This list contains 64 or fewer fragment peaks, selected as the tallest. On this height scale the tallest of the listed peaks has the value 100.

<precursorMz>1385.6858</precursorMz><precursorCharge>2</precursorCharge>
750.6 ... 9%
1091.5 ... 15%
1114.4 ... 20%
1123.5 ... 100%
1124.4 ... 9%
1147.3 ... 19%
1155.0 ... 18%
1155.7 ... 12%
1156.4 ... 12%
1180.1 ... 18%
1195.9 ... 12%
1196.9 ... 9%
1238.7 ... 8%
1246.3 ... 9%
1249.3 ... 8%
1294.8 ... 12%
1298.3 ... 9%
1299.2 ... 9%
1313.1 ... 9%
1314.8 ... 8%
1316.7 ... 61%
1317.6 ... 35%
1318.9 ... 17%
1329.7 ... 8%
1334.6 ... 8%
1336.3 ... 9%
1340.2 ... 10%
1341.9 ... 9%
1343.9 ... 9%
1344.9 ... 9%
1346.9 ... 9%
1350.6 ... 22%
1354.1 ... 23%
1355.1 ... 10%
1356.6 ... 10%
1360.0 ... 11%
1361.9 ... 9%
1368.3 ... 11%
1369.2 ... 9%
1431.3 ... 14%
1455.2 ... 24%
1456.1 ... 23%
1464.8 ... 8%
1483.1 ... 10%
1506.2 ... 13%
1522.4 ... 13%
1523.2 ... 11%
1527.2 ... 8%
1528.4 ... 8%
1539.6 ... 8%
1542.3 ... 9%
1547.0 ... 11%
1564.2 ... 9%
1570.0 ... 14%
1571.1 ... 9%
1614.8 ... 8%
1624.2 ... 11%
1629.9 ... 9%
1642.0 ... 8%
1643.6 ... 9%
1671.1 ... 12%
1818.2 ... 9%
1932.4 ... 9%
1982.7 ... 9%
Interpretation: GLELIPSENFTSTSVM[Oxidation]QAVGSIMTNK
Conf.: probable
Close rivals: none close
Molecular formula: C118H196N30O42S2 | Calculated monoisotopic mass: 2769.3565 Da | Precursor error: +0.2 ppm | Matched intensity: 23% | Measured neutral mass: 2769.357 Da | Order taken from the database: G1-I5, P6-E8, T13-S14, M16-V19, G20-K26
Labelled peaks: 750.6 = y7, 1123.5 = y21++, 1195.9 = y11, 1196.9 = y11 isotope, 1294.8 = y12, 1483.1 = y14, 1570.0 = y15, 1571.1 = y15 isotope, 1671.1 = y16, 1818.2 = y17, 1932.4 = y18

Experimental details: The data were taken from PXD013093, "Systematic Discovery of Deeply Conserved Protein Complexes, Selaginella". Material from Selaginella moellendorffii was analysed. Experimental condition: run type: fraction series; material: green tissue; extract: native protein extract, size exclusion chromatography; fraction: SEC fraction 20. For digestion, trypsin was used. The peptides were measured on Orbitrap Fusion Lumos. Low-resolution MS/MS; allow 0.5 m/z on fragment masses.